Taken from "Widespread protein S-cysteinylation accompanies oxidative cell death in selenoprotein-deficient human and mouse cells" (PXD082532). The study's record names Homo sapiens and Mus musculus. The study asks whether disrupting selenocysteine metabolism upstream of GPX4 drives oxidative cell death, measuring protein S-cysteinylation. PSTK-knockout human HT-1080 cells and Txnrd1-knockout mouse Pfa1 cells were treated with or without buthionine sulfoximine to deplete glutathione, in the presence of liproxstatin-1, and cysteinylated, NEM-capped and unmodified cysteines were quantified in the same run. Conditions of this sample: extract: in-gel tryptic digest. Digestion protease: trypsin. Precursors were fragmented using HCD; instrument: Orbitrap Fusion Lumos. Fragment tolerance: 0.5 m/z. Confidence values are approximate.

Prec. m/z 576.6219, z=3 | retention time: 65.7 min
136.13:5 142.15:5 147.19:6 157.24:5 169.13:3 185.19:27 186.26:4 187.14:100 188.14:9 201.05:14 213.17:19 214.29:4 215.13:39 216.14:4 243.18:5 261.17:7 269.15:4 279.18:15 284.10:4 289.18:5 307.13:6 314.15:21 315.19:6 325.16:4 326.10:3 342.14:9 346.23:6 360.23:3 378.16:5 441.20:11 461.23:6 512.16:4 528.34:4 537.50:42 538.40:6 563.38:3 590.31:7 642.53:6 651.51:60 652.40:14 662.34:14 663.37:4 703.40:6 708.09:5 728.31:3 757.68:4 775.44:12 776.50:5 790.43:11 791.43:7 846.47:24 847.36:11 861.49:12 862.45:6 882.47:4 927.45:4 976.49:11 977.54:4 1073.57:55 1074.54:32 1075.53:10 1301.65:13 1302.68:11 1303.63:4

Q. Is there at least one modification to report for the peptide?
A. Yes. On the peptide: N-ethylmaleimide on C5.

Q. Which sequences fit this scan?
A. DVVIC(+125.05)PDASLEDAKK
Conf.: 99%

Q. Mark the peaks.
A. {"187.14": "a2", "651.51": "y11²⁺", "1073.57": "y10", "537.50": "y10²⁺", "215.13": "b2", "1074.54": "y10 isotope", "314.15": "b3", "1301.65": "y11", "861.49": "y8", "1302.68": "y11 isotope", "790.43": "y7", "976.49": "y9", "590.31": "y5", "147.19": "y1", "703.40": "y6", "862.45": "y8 isotope", "346.23": "y3", "708.09": "y12²⁺", "757.68": "y13²⁺", "977.54": "y9 isotope", "528.34": "y10-H2O²⁺"}